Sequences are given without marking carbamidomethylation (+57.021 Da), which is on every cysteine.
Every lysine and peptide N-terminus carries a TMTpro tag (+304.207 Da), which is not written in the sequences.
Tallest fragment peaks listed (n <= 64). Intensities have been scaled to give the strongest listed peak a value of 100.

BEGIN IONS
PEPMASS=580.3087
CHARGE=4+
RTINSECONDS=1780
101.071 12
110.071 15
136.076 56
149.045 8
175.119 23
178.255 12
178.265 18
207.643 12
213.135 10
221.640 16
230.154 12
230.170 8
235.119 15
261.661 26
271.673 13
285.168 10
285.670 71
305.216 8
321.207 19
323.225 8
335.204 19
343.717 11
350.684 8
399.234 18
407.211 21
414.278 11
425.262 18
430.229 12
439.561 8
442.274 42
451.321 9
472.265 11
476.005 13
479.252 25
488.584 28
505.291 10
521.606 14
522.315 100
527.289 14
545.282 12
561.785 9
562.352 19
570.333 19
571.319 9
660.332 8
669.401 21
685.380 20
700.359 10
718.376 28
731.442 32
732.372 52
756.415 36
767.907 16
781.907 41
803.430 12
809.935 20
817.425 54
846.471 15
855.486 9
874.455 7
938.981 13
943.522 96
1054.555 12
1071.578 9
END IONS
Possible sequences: {"HEEHERPPFVAYPHLR": "high, 99%"}
Mods: only the fixed ones
Monoisotopic mass: 2317.2041 Da
Mass error: +0.7 ppm
Backbone bonds with an ion: 12 of 15
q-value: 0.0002
Protein match: Cytochrome c oxidase subunit 6A1, mitochondrial (Cox6a1, P43024)
Location: 65-80
Organism: Mus musculus
Measured neutral mass: 2317.206 Da
Peak assignments:
- 110.071: Imm-H
- 136.076: Imm-Y
- 175.119: y1
- 213.135: y3 2+
- 221.640: b1 2+
- 235.119: int(PH)
- 261.661: y4 2+
- 305.216: intact tag
- 350.684: b3 2+
- 407.211: b7 3+
- 414.278: a1
- 425.262: y3
- 439.561: b8 3+
- 442.274: b1
- 488.584: b9 3+
- 505.291: y4-NH3
- 521.606: b10 3+
- 522.315: y4
- 545.282: b11 3+
- 561.785: b6 2+
- 571.319: b2
- 685.380: y5
- 700.359: b3
- 732.372: b9 2+
- 756.415: y6
- 781.907: b10 2+
- 809.935: y13 2+
- 817.425: b11 2+
- 855.486: y7
- 874.455: y14 2+
- 938.981: y15 2+
Looks chimeric with: HQVQPDGSLVISR (3+), giving b2 570.333, b3 669.401, y7 731.442, y8 846.471, y9 943.522, y10 1071.578

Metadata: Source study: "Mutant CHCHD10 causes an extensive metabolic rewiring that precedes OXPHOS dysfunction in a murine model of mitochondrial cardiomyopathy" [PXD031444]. Sample origin: Mus musculus. The sample: material: heart. Proteins were cut into peptides with trypsin. Tandem mass spectra were obtained on Orbitrap Fusion Lumos by means of HCD fragmentation.